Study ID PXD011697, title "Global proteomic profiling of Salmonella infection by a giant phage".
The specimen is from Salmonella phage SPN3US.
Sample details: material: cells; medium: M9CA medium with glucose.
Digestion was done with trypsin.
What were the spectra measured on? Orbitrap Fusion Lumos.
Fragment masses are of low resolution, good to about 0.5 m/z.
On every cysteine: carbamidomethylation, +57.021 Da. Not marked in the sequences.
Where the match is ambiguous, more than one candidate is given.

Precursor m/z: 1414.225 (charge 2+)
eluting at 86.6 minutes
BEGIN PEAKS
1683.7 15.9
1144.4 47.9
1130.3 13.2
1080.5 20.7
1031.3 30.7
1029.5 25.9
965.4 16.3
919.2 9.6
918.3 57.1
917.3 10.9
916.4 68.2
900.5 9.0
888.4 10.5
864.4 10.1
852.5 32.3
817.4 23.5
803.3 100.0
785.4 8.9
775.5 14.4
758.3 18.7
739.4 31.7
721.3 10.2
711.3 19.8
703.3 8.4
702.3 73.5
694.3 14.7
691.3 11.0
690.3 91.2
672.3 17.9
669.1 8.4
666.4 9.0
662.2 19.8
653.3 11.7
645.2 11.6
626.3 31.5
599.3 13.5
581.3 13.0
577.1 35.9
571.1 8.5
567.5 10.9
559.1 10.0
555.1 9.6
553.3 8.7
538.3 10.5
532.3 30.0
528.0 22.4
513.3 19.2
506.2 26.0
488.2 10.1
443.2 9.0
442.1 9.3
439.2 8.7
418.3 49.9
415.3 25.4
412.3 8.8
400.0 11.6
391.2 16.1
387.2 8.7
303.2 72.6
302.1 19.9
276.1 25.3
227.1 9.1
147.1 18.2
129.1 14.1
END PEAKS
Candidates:
1) M(+15.99)KDDAIIILDPVNQDVITDGLNN(+0.98)GVK - 0.99
Matched intensity: 64% | Bond coverage: 18 of 25 | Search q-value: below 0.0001 | Measured neutral mass: 2826.435 Da
Assignments: {"y1": 147.1, "y3": 303.2, "y4": 418.3, "y5": 532.3, "y6": 645.2, "y7": 702.3, "y8": 817.4, "y9": 918.3, "y10": 1031.3, "b2": 276.1, "b3": 391.2, "b4": 506.2, "b5": 577.1, "b6": 690.3, "b7": 803.3, "b8": 916.4, "b9": 1029.5, "b10": 1144.4, "y1-H2O": 129.1, "b4-H2O": 488.2, "b6-H2O": 672.3, "b7-H2O": 785.4, "a6": 662.2, "a8": 888.4, "b6 isotope": 691.3, "y7 isotope": 703.3, "b8 isotope": 917.3, "y9 isotope": 919.2}